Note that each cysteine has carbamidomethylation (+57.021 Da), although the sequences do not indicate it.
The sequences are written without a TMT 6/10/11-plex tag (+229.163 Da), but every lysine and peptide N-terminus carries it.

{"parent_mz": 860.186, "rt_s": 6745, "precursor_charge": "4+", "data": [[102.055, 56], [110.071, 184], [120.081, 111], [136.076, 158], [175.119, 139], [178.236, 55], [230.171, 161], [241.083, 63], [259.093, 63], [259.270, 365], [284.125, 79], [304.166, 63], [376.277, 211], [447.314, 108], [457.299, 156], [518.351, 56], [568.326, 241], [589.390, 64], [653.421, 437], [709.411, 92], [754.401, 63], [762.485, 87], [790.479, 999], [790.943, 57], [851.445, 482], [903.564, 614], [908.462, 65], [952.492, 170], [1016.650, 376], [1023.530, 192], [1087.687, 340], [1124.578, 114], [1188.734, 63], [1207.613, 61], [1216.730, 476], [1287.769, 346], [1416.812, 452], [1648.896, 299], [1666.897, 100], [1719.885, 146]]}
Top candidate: NIPVHILAEAEYSIEEEM(ox)TATPADFFVR
Estimated confidence: confident
Calculated monoisotopic mass: 3436.7064 Da
Share of listed intensity explained: 84%
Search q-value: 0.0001
Protein's organism: Bacillus subtilis
Observed mass: 3436.715 Da
Order not fixed by the main ion series: N1-I2, P3-V4, Y12-S13, I14-M18, P22-D24, F25-V27
Identified fragments:
* 102.06 = Imm-E
* 110.07 = Imm-H
* 120.08 = Imm-F
* 136.08 = Imm-Y
* 175.12 = y1
* 230.17 = intact tag
* 241.08 = EE-H2O internal
* 259.09 = EE internal
* 284.13 = PAD internal
* 457.30 = b2
* 568.33 = y4
* 653.42 = b4
* 762.49 = a5
* 790.48 = b5
* 851.45 = y7
* 903.56 = b6
* 952.49 = y8
* 1016.65 = b7
* 1023.53 = y9
* 1087.69 = b8
* 1124.58 = y10
* 1188.73 = a9
* 1207.61 = y11-CH4SO
* 1216.73 = b9
* 1287.77 = b10
* 1416.81 = b11
* 1648.90 = b13-H2O
* 1666.90 = b13

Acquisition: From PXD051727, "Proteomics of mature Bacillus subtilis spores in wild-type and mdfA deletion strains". The origin of the sample is Bacillus subtilis PY79. Conditions of this sample: strain: PY79; material: mature spores; extract: high pH reversed-phase peptide fraction; fraction: 3. The protease used was trypsin. The measurements were made on Orbitrap Fusion.